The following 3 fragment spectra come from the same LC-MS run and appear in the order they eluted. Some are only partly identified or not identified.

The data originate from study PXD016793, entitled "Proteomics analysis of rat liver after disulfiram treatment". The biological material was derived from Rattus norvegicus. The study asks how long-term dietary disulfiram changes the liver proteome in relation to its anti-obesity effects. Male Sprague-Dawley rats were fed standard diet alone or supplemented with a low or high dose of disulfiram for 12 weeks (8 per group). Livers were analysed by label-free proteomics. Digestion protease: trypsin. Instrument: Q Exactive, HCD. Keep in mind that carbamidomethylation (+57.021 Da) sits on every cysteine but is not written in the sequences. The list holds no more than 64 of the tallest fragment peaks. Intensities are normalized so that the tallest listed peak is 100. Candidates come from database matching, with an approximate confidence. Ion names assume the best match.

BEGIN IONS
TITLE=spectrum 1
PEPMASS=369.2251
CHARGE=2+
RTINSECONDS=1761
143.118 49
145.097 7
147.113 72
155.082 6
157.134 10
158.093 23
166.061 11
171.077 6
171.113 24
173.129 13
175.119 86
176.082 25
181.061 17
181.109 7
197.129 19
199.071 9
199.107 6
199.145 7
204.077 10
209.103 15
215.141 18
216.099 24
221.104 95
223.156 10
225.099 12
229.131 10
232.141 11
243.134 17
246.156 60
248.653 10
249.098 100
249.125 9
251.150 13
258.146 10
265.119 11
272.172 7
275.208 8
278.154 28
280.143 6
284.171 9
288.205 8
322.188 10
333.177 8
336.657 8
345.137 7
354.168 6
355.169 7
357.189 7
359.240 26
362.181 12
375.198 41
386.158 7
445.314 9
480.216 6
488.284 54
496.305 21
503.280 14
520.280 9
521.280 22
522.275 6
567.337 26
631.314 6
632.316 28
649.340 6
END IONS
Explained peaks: 175.119 y1 +R; 288.205 y2 +I; 359.240 y3 +A; 248.653 y4++ +H; 567.337 y5 +A; 284.171 y5++; 171.113 b2 +GL; 158.093 y1-NH3; 143.118 a2; 280.143 internal-AHA; 322.188 internal-LAH
Call: GLAHAIR
Match probability: 75%
Other candidates: something unlisted (25%)

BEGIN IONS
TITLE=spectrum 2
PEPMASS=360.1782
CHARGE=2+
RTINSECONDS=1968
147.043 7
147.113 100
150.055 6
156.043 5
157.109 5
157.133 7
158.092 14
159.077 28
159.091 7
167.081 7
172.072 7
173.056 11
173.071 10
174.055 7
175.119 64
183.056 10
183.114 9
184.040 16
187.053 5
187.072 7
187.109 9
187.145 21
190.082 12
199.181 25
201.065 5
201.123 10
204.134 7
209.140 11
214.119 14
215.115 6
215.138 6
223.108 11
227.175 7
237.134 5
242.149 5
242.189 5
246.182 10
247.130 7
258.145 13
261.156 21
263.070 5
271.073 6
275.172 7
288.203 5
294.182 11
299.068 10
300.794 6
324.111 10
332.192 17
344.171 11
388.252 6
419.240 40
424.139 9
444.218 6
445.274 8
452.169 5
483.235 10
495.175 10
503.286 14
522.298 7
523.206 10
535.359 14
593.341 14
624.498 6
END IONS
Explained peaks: no ion series assigned
Call: no peptide assigned

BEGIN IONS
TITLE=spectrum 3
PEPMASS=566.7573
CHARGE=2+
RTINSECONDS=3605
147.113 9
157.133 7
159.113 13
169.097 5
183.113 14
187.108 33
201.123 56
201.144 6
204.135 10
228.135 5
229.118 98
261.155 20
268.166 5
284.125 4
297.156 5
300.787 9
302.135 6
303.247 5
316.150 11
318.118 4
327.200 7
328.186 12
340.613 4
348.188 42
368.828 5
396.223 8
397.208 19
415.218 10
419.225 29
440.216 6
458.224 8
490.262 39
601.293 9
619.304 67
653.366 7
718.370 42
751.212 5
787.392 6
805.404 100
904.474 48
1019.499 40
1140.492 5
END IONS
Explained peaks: no ion series assigned
Call: none found
Part of the spectrum fits: IDVSVEAASGGK/2 at m/z 566.80, with 147.113 y1; 204.135 y2; 229.118 b2; 261.155 y3; 328.186 b3; 348.188 y4; 415.218 b4; 419.225 y5; 490.262 y6; 619.304 y7; 718.370 y8; 805.404 y9; 904.474 y10; 1019.499 y11